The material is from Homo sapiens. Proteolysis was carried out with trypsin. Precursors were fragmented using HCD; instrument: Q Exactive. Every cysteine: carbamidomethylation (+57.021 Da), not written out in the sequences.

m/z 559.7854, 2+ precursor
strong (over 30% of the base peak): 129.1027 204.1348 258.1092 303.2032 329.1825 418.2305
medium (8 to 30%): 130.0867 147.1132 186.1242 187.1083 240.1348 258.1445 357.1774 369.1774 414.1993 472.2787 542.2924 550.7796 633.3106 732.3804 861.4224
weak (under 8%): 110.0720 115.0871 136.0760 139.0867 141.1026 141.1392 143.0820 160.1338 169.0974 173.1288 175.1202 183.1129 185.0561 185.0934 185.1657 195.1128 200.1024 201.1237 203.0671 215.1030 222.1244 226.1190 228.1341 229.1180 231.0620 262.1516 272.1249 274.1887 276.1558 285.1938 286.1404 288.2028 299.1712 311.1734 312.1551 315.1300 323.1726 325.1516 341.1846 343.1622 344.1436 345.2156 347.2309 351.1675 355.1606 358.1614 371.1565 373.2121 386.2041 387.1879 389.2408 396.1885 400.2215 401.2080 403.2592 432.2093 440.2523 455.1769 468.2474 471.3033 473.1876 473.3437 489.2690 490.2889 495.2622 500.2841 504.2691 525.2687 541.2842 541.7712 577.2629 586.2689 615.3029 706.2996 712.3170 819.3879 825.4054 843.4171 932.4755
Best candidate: EKEVEDIEK
How sure: very high
Modifications: none | Monoisotopic mass: 1117.5503 Da | Explained intensity: 26% | Cleavages seen: 8 of 8 | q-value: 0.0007 | Measured neutral mass: 1117.556 Da | Peptide ends: one end was not made by the enzyme | Residues the ladder does not order: none
Labelled peaks: y1-H2O+ = 129.1027; y1-NH3+ = 130.0867; y1+ = 147.1132; b2-H2O+ = 240.1348; b2+ = 258.1445; y2+ = 276.1558; b3-H2O+ = 369.1774; b3+ = 387.1879; y3+ = 389.2408; b4-H2O+ = 468.2474; y8++ = 495.2622; y4+ = 504.2691; prec-H2O++ = 550.7796; b5+ = 615.3029; y5+ = 633.3106; b6-H2O+ = 712.3170; y6+ = 732.3804; b7-H2O+ = 825.4054; b7+ = 843.4171; y7+ = 861.4224